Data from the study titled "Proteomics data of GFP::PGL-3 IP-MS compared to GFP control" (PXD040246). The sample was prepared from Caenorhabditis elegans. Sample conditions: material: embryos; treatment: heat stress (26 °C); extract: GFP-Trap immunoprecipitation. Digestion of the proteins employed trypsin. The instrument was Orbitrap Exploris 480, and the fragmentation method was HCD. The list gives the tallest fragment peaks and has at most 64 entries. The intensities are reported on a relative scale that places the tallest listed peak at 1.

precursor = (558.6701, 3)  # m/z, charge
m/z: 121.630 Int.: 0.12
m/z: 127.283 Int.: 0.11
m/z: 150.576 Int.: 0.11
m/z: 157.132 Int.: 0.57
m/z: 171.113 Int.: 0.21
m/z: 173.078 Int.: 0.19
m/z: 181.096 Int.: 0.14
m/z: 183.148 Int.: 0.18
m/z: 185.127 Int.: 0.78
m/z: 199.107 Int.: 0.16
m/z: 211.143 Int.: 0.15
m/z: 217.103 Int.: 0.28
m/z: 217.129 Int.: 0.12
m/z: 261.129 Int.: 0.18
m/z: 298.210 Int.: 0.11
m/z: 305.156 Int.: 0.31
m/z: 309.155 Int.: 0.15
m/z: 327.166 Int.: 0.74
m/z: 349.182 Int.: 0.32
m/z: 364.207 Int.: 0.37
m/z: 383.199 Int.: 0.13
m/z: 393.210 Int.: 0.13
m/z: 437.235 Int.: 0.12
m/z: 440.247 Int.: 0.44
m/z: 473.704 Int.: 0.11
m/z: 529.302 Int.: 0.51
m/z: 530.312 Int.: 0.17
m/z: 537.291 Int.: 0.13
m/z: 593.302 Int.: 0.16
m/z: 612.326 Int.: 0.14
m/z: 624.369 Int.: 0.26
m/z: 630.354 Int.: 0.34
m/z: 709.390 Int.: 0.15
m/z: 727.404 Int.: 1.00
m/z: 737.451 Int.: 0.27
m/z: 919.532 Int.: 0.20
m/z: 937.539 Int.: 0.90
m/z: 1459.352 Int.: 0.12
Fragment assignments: 157.132 a2; 171.113 internal-GL; 181.096 internal-PT-H2O; 183.148 internal-IP-CO; 185.127 b2; 199.107 internal-PT; 211.143 internal-IP; 298.210 b3; 309.155 internal-PTQ-H2O; 327.166 internal-PTQ; 364.207 y7++; 440.247 internal-IPTQ; 529.302 y5; 624.369 b6; 630.354 y6; 709.390 y7-H2O; 727.404 y7; 737.451 b7; 919.532 y9-H2O; 937.539 y9
Possible peptides: {"AIIPTQLPLPTSGLPR": "probable, 90%"}
PTMs: none | Chemical formula: C77H132N20O21 | Theoretical neutral mass: 1672.9876 Da | Mass error: +0.5 ppm | Bonds covered: 7 of 15 | Protein's organism: Caenorhabditis elegans | Order not shown by the fragments: A1-I2, P4-Q6, P8-L9, S12-R16